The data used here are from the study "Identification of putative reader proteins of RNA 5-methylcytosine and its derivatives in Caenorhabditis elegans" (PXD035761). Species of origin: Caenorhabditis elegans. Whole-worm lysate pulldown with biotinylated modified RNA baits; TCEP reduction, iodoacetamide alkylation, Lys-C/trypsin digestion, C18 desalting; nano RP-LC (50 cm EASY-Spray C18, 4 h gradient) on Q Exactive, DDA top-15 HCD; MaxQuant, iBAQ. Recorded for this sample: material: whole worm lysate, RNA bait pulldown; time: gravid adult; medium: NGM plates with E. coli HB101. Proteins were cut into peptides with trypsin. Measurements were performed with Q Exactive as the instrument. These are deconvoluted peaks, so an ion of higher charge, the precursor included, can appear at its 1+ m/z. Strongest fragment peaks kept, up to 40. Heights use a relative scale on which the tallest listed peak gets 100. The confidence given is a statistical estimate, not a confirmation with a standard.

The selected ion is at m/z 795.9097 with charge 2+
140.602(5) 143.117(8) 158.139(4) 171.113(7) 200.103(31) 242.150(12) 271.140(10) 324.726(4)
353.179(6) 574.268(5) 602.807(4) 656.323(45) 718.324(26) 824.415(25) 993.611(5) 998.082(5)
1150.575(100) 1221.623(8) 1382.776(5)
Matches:
* AVAQAPASAPAPGPEEK, probability 0.90
PTMs: none | Calculated monoisotopic mass: 1589.8049 Da | Backbone bonds with an ion: 5 of 16 | Species: Caenorhabditis elegans | Measured neutral mass: 1589.805 Da
What each peak is:
- a(2), 143.12
- b(2), 171.11
- internal-AQ, 200.10
- b(3), 242.15
- internal-AQA, 271.14
- b(4)-NH3, 353.18
- y(6), 656.32
- y(8), 824.42
- y(12), 1150.58